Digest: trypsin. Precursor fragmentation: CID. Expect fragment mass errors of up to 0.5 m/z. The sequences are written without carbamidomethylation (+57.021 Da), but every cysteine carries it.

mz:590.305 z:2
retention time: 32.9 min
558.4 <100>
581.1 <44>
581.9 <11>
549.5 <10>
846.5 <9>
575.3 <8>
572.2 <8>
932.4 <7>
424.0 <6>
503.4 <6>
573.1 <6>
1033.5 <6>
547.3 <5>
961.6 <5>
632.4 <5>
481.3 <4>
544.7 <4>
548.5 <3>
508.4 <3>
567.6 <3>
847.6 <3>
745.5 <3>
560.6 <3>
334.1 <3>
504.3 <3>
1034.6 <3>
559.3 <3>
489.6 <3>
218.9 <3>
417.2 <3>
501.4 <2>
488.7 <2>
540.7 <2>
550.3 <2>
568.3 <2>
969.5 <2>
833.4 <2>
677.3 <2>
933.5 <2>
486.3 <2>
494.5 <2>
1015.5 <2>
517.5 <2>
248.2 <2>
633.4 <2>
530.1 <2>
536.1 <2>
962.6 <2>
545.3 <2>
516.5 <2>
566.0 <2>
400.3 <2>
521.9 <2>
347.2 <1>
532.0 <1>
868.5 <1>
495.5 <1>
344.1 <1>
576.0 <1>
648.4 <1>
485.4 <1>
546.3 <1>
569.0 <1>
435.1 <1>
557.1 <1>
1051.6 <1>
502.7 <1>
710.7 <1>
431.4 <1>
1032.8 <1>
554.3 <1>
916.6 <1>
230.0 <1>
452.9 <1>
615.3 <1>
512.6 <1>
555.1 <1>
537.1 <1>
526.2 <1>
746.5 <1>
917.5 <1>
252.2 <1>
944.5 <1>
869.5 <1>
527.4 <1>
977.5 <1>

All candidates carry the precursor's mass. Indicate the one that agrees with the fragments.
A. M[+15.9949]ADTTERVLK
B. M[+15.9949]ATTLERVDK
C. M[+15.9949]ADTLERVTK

Selected: C, M[+15.9949]ADTLERVTK.

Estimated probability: 99%
Assigned peaks:
mz,ion
218.9,b2
334.1,b3
417.2,b4-H2O
481.3,y8(2+)
503.4,y4
504.3,y4 13C
581.1,precursor-H2O(2+)
632.4,y5
633.4,y5 13C
677.3,b6
745.5,y6
746.5,y6 13C
833.4,b7
846.5,y7
847.6,y7 13C
932.4,b8
933.5,b8 13C
961.6,y8
962.6,y8 13C
1033.5,b9
1034.6,b9 13C